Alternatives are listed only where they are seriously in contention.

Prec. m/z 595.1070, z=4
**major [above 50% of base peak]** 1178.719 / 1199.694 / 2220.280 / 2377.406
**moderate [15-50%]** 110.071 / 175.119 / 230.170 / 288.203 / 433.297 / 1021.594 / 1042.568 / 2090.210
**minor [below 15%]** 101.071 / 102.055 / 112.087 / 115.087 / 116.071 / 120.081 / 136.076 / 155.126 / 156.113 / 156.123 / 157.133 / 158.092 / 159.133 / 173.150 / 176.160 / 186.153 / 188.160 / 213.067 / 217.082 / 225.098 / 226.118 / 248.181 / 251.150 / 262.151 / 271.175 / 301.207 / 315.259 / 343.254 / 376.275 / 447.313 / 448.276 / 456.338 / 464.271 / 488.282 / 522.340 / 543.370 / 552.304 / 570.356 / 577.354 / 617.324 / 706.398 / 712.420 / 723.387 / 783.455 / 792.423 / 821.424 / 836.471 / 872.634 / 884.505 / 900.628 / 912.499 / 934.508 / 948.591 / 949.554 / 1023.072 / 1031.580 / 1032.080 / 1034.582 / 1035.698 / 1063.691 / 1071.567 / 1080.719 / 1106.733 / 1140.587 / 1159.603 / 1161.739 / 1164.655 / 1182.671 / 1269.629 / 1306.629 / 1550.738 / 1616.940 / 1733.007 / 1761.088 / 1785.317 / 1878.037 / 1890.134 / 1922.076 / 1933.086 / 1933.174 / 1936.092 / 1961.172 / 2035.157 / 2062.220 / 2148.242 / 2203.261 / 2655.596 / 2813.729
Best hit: [+229.1629]-LLSK[+229.1629]YDPQK[+229.1629]EAELR (prob. 0.99)
Mods: a TMT 6/10/11-plex tag on the N-terminus, a TMT 6/10/11-plex tag on K4 and a TMT 6/10/11-plex tag on K9; Molecular formula: C99[13C]12H184N23[15N]3O30; Calculated mass: 2376.3985 Da; Precursor error: +0.2 ppm; Matched intensity: 61%; Backbone bonds with an ion: 11 of 13; From protein: Calponin-2 (CNN2, Q99439); Position in protein: 22-35; Species: Homo sapiens; Order not fixed by the main ion series: P7-K9
Peaks accounted for: 101.071 imm. Q; 102.055 imm. E; 112.087 imm. R-NH3; 136.076 imm. Y; 158.092 y1-NH3; 175.119 y1; 226.118 int(PQ); 230.170 whole tag; 271.175 y2-NH3; 288.203 y2; 315.259 a1; 343.254 b1; 456.338 b2; 488.282 y4; 543.370 b3; 617.324 y5; 712.420 int(PQK[+229.1629]E); 723.387 int(SK[+229.1629]YD); 783.455 int(PQK[+229.1629]EA); 872.634 a4; 900.628 b4; 912.499 int(PQK[+229.1629]EAE); 1035.698 a5; 1063.691 b5; 1178.719 b6; 1182.671 y8-NH3; 1199.694 y8; 1761.088 b9; 1890.134 b10; 1922.076 y12; 1933.174 a11; 1961.172 b11; 2035.157 y13; 2062.220 a12; 2090.210 b12; 2377.406 parent

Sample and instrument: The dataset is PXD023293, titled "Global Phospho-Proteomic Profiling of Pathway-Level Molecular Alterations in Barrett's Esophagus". The sample was taken from Homo sapiens. Sample details: material: esophageal biopsy; multiplexed: Barrett's esophagus, paired adjacent normal and non-Barrett's control biopsies. The sample was digested using trypsin. Spectrometer: Q Exactive HF-X. Charge deconvolution was applied to those fragments whose charge was readable.